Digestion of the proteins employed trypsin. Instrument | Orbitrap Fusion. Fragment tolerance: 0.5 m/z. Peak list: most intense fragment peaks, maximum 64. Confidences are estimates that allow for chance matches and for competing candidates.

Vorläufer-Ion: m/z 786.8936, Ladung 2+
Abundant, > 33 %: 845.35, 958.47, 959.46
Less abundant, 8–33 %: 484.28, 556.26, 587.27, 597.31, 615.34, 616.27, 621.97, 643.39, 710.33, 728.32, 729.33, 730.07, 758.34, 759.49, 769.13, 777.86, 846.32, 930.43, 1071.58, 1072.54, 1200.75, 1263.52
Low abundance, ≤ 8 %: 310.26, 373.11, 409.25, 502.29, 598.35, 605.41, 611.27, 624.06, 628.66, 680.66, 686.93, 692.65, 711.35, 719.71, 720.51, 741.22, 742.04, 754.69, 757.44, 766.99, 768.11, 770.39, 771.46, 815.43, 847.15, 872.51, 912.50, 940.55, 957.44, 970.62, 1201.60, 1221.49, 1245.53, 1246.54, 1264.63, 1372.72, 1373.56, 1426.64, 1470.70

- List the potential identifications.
  LSGDELLSDSFVYK - 99%

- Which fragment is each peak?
  310.26 -> y2 | 409.25 -> y3 | 556.26 -> y4 | 643.39 -> y5 | 758.34 -> y6 | 845.35 -> y7 | 958.47 -> y8 | 1071.58 -> y9 | 1200.75 -> y10 | 1372.72 -> y12 | 686.93 -> y12++ | 373.11 -> b4 | 502.29 -> b5 | 615.34 -> b6 | 728.32 -> b7 | 815.43 -> b8 | 930.43 -> b9 | 1263.52 -> b12 | 1426.64 -> b13 | 940.55 -> y8-H2O | 484.28 -> b5-H2O | 597.31 -> b6-H2O | 710.33 -> b7-H2O | 912.50 -> b9-H2O | 1245.53 -> b12-H2O | 1246.54 -> b12-NH3 | 587.27 -> a6 | 777.86 -> p-H2O++ | 598.35 -> b6-H2O isotope | 616.27 -> b6 isotope | 729.33 -> b7 isotope | 759.49 -> y6 isotope | 846.32 -> y7 isotope | 959.46 -> y8 isotope | 1072.54 -> y9 isotope | 1201.60 -> y10 isotope | 1264.63 -> b12 isotope | 1373.56 -> y12 isotope

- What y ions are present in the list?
  y2, y3, y4, y5, y6, y7, y8, y9, y10 and y12.

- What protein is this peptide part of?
  TCTP domain-containing protein (KP509_36G052900, A0A8T2QBY6), residues 8 to 21.

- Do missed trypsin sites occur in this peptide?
  None present.